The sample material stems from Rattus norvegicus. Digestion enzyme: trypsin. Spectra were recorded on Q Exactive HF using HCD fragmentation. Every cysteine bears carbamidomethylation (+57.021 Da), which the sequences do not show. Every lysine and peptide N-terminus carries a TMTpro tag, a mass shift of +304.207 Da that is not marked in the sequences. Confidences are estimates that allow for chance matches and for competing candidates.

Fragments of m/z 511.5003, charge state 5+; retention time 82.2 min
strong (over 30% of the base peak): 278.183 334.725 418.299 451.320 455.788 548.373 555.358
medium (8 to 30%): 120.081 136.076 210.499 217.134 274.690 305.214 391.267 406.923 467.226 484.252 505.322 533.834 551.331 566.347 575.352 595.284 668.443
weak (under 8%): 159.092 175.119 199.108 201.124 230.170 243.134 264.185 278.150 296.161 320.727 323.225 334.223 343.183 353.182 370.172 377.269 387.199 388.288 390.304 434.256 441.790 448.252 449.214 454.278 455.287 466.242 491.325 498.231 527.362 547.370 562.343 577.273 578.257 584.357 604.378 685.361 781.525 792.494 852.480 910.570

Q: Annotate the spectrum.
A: 451.320 = y1 +K, 548.373 = y2 +P, 274.690 = y2++, 792.494 = y4 +PF, 418.299 = b1 +L, 555.358 = b2 +H, 278.183 = b2++, 668.443 = b3 +I, 334.725 = b3++, 781.525 = b4 +I, 391.267 = b4++, 910.570 = b5 +E, 455.788 = b5++, 505.322 = b6++ +V, 533.834 = b7++ +G, 584.357 = b8++ +T, 575.352 = b8-H2O++, 390.304 = a1, 527.362 = a2, 199.108 = int. TP, 243.134 = int. IE, 278.150 = int. TPP-H2O, 296.161 = int. TPP, 353.182 = int. GTPP, 370.172 = int. PTGN, 455.287 = int. IIEV, 467.226 = int. PPTGN, 498.231 = int. PTGNQ, 595.284 = int. PPTGNQ, 120.081 = immonium F, 305.214 = tag ion

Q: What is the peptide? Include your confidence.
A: LHIIEVGTPPTGNQPFPK
ID confidence: high
Competing matches: none

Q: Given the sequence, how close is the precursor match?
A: The calculated m/z is 511.4995, so the error is +1.5 ppm.